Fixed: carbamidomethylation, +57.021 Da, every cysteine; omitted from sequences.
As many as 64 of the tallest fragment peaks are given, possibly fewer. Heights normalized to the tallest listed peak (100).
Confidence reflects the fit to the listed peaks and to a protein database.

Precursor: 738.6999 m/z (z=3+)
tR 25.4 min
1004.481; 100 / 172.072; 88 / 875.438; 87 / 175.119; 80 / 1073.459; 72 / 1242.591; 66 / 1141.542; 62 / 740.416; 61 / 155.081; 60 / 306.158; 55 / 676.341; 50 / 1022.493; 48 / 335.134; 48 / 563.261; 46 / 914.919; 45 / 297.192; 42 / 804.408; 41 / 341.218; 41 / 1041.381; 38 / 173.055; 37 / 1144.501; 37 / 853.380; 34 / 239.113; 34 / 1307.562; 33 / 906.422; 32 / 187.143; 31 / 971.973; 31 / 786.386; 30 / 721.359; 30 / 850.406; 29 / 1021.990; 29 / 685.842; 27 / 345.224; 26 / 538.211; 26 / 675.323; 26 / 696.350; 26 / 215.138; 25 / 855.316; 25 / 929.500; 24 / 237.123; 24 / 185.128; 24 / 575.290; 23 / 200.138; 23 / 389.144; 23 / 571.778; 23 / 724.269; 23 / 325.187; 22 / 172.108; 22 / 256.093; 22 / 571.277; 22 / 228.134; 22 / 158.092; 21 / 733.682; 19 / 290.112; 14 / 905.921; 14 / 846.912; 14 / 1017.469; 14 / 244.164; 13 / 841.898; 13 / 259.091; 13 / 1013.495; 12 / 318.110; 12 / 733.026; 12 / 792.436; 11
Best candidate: (carb)-KTLEEEAKTHEAQIQEMR
Estimated confidence: very strong
Lower-ranked matches: none in contention
Modifications: carbamylation on the N-terminus
Elemental formula: C91H152N28O34S
Calculated monoisotopic mass: 2213.0746 Da
Precursor error: +1.5 ppm
Matched intensity: 51%
Source protein: Myosin-9 (MYH9, P35579)
Location: 1174-1191
Organism: Homo sapiens
Observed mass: 2213.078 Da
Stretches of unproven order: T2-L3, Q15-E16
Peak identities:
* 175.119 = y1
* 306.158 = y2
* 563.261 = y4
* 676.341 = y5
* 804.408 = y6
* 875.438 = y7
* 1004.481 = y8
* 1141.542 = y9
* 571.277 = y9^2+
* 1242.591 = y10
* 685.842 = y11^2+
* 721.359 = y12^2+
* 850.406 = y14^2+
* 914.919 = y15^2+
* 1021.990 = y17^2+
* 172.108 = b1
* 158.092 = y1-NH3
* 786.386 = y6-H2O
* 841.898 = y14-NH3^2+
* 905.921 = y15-H2O^2+
* 906.422 = y15-NH3^2+
* 733.026 = precursor-NH3^3+
* 187.143 = internal TL-CO
* 200.138 = internal AK
* 215.138 = internal TL
* 239.113 = internal TH
* 259.091 = internal EE
* 571.778 = y9^2+ M+1
* 1022.493 = y17^2+ M+1

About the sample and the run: The sample was sourced from Homo sapiens. Recorded for this sample: material: lung tissue; clinical group: lung squamous cell carcinoma tumor; method: label-free LC-MS/MS, Q Exactive, basic reversed-phase fractionation; fraction: bRPLC fraction 04. The peptides result from digestion with trypsin. Acquired with HCD fragmentation.